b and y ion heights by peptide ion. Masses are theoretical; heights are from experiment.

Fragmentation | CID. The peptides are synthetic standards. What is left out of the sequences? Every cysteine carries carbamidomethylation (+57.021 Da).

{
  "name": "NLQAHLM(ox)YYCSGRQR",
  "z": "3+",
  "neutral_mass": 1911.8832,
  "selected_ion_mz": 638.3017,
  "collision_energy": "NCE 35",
  "data": [[228.13, 36, "b2"], [230.14, 2, "y3^2"], [302.17, 3, "y5^2"], [303.18, 4, "y2"], [339.19, 31, "b6^2"], [356.19, 71, "b3"], [382.19, 8, "y6^2"], [427.23, 34, "b4"], [459.28, 8, "y3"], [463.72, 10, "y7^2"], [494.24, 12, "b8^2"], [516.30, 12, "y4"], [545.25, 36, "y8^2"], [564.29, 47, "b5"], [575.77, 24, "b9^2"], [618.77, 126, "y9^2"], [675.31, 153, "y10^2"], [677.37, 36, "b6"], [699.30, 2, "b11^2"], [743.84, 465, "y11^2"], [763.36, 5, "y6"], [779.36, 719, "y12^2"], [805.86, 16, "b13^2"], [824.41, 11, "b7"], [843.39, 999, "y13^2"], [869.89, 23, "b14^2"], [899.93, 7, "y14^2"], [926.43, 1, "y7"], [987.47, 11, "b8"], [1089.49, 7, "y8"], [1397.60, 1, "b11"]]
}

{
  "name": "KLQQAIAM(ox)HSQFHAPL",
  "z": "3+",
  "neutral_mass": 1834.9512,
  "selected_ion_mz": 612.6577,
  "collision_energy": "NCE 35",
  "data": [[219.13, 1, "y4^2"], [229.15, 194, "y2"], [242.19, 4, "b2"], [285.17, 3, "b5^2"], [300.19, 26, "y3"], [341.72, 2, "b6^2"], [370.24, 4, "b3"], [377.23, 2, "b7^2"], [400.21, 2, "y7^2"], [437.25, 7, "y4"], [450.75, 4, "b8^2"], [468.74, 6, "y8^2"], [498.30, 7, "b4"], [519.28, 15, "b9^2"], [542.26, 7, "y9^2"], [562.80, 25, "b10^2"], [569.34, 63, "b5"], [577.77, 16, "y10^2"], [584.32, 17, "y5"], [626.83, 13, "b11^2"], [634.32, 7, "y11^2"], [669.83, 9, "y12^2"], [682.42, 14, "b6"], [700.36, 36, "b12^2"], [712.38, 9, "y6"], [733.86, 10, "y13^2"], [753.46, 12, "b7"], [768.89, 211, "b13^2"], [797.89, 13, "y14^2"], [799.41, 22, "y7"], [804.41, 999, "b14^2"], [852.94, 47, "b15^2"], [854.44, 50, "y15^2"], [900.50, 17, "b8"], [936.47, 11, "y8"], [1037.56, 2, "b9"], [1083.50, 1, "y9"], [1124.59, 1, "b10"], [1154.54, 2, "y10"], [1252.65, 2, "b11"], [1267.63, 1, "y11"], [1338.66, 1, "y12"], [1399.72, 1, "b12"], [1466.72, 1, "y13"]]
}

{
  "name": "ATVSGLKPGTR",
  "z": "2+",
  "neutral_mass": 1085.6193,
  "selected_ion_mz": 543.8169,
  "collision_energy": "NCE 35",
  "data": [[173.09, 24, "b2"], [175.12, 18, "y1"], [272.16, 15, "b3"], [276.17, 10, "y2"], [279.67, 11, "y5^2"], [329.20, 37, "b7^2"], [333.19, 20, "y3"], [336.21, 5, "y6^2"], [359.19, 42, "b4"], [364.72, 51, "y7^2"], [377.73, 10, "b8^2"], [406.24, 2, "b9^2"], [408.24, 497, "y8^2"], [416.21, 29, "b5"], [430.24, 999, "y4"], [457.77, 638, "y9^2"], [508.30, 199, "y10^2"], [529.30, 84, "b6"], [558.34, 400, "y5"], [657.39, 48, "b7"], [671.42, 155, "y6"], [728.44, 405, "y7"], [754.45, 19, "b8"], [811.47, 4, "b9"], [815.47, 461, "y8"], [912.51, 21, "b10"], [914.54, 101, "y9"]]
}

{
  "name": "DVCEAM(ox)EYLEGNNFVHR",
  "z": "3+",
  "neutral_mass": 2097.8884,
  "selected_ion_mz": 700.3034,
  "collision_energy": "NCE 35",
  "data": [[206.13, 1, "y3^2"], [215.10, 20, "b2"], [312.18, 6, "y2"], [375.13, 32, "b3"], [411.25, 6, "y3"], [422.21, 9, "y7^2"], [504.18, 18, "b4"], [543.28, 12, "y9^2"], [558.31, 10, "y4"], [575.21, 13, "b5"], [624.81, 22, "y10^2"], [672.36, 45, "y5"], [689.33, 39, "y11^2"], [722.25, 7, "b6"], [762.85, 93, "y12^2"], [786.40, 8, "y6"], [798.37, 233, "y13^2"], [843.42, 12, "y7"], [851.29, 6, "b7"], [862.89, 373, "y14^2"], [942.90, 999, "y15^2"], [962.90, 4, "b16^2"], [972.46, 4, "y8"], [992.44, 1, "y16^2"], [1014.35, 14, "b8"], [1085.55, 2, "y9"], [1127.44, 5, "b9"], [1248.61, 1, "y10"], [1256.48, 1, "b10"], [1313.50, 1, "b11"], [1541.59, 1, "b13"]]
}